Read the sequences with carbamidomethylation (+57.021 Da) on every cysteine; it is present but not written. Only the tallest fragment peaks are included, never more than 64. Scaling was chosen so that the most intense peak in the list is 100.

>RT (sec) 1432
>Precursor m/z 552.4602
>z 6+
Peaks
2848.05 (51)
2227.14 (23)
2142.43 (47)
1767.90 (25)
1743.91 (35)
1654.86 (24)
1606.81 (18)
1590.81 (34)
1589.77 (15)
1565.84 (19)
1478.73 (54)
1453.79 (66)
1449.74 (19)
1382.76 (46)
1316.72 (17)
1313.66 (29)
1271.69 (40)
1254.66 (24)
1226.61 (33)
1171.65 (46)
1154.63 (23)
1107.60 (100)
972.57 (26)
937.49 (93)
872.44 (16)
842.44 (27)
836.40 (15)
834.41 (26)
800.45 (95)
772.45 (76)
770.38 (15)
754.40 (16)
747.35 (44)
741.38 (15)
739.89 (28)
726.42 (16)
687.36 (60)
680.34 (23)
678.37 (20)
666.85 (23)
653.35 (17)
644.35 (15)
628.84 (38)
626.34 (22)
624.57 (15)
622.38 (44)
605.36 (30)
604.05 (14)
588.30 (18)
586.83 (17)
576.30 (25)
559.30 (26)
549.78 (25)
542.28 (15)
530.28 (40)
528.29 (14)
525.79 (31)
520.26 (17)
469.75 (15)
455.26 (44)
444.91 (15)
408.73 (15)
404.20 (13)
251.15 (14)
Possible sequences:
- FSRPAQLHIGFQALHQFCAQHGRPPRPR	0.99
Modifications: only the fixed ones
Molecular formula: C148H225N51O35S
Calculated mass: 3308.7115 Da
Mass error: +1.8 ppm
Intensity explained: 45%
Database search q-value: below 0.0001
Measured neutral mass: 3308.718 Da
Ions assigned:
y5: 622.38
y8: 972.57
y10: 1171.65
y12: 1478.73
y12^2: 739.89
y13: 1606.81
y14^2: 872.44
b5: 559.30
b6: 687.36
b7: 800.45
b8: 937.49
b9^2: 525.79
b10: 1107.60
b11: 1254.66
b13: 1453.79
y5-NH3: 605.36
y10-NH3: 1154.63
y13-NH3: 1589.77
a7: 772.45
int. LH: 251.15

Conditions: Source species: Homo sapiens. Leaflet tissue homogenised in T-PER with protease inhibitors, acetone precipitation, urea, DTT/iodoacetamide, trypsin digestion, C18 ZipTip desalting; nanoUHPLC C18 (Bruker Fifteen column), timsTOF Pro DDA-PASEF, positive mode. Digestion enzyme: trypsin.